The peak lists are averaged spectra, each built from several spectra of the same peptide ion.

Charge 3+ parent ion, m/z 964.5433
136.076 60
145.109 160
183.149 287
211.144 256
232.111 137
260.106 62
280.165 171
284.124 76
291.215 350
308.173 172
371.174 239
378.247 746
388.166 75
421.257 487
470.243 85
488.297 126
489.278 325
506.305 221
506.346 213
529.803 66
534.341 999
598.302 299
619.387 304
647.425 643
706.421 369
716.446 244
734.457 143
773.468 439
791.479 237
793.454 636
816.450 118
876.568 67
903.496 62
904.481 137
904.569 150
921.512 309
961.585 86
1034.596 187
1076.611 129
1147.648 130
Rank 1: [iTRAQ4plex]-YIILSGLGDALPLC[Carbamidomethyl]VQLQSSLQSK[iTRAQ4plex]
Chance of being right: 99%
Mods: an iTRAQ 4-plex tag on the N-terminus, carbamidomethylation on C14 and an iTRAQ 4-plex tag on K24 | Intensity explained: 97% | Bonds covered: 19 of 23 | Protein's organism: Plasmodium falciparum
Explained peaks: 291.215 = y1, 378.247 = y2, 506.305 = y3, 619.387 = y4, 706.421 = y5, 793.454 = y6, 921.512 = y7, 1034.596 = y8, 816.450 = y13++, 308.173 = b1, 421.257 = b2, 534.341 = b3, 647.425 = b4, 734.457 = b5, 791.479 = b6, 904.569 = b7, 961.585 = b8, 1076.611 = b9, 1147.648 = b10, 488.297 = y3-H2O, 489.278 = y3-NH3, 903.496 = y7-H2O, 904.481 = y7-NH3, 716.446 = b5-H2O, 773.468 = b6-H2O, 506.346 = a3, 876.568 = a7, 183.149 = int(LP-CO), 211.144 = int(LP), 232.111 = int(C[Carbamidomethyl]V-CO), 260.106 = int(C[Carbamidomethyl]V), 371.174 = int(PLC[Carbamidomethyl]), 388.166 = int(C[Carbamidomethyl]VQ), 470.243 = int(PLC[Carbamidomethyl]V), 598.302 = int(PLC[Carbamidomethyl]VQ), 136.076 = imm. Y, 145.109 = cleaved tag

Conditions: The sample was prepared from Plasmodium falciparum. Which fragmentation method? HCD.